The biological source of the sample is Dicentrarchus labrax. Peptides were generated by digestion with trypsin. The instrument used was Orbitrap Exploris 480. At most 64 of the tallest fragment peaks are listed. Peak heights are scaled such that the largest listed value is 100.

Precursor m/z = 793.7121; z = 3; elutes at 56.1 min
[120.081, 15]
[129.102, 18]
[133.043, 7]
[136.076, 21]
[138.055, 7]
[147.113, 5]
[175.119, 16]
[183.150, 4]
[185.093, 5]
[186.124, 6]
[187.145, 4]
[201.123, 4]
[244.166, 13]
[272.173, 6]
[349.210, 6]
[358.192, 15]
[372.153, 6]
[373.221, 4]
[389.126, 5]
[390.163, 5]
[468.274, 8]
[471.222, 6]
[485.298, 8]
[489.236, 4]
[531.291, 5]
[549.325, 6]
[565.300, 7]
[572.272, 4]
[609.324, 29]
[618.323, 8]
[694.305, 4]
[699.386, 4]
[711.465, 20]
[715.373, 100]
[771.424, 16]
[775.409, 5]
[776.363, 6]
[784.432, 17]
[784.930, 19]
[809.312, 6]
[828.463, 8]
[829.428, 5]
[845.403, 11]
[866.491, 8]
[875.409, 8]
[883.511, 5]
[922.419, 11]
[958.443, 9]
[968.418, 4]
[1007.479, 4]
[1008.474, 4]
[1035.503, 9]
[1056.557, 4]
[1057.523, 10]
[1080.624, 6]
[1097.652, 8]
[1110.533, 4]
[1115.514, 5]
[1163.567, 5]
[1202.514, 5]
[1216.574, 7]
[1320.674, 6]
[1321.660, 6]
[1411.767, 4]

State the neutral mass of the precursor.
The value is 2378.114 Da, the product of (m/z − 1.00728) and 3.

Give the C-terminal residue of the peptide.
R, that is, arginine.

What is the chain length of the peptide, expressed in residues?
It has 21 residues.

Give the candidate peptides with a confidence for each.
GKSEYEDILQC(+57.02)NNLPSSATPR
Probability correct: 0.99

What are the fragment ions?
Imm-C(cam) 133.043, Imm-Y 136.076, y1 175.119, b2 186.124, y2 272.173, y7++ 358.192, y3 373.221, internal-C(+57.02)NN 389.126, y5 531.291, y6 618.323, b6 694.305, y7 715.373, y8 828.463, b8 922.419, b9 1035.503, y10 1056.557, b10 1163.567, y11 1216.574
Another precursor seems to contribute: TSNSVTIGDLLPGRR, 2+, precursor 793.44. Ions: b4 390.163, y4 485.298, b5 489.236, y6 711.465, b9 875.409, y8 883.511, y10 1097.652, b14 1411.767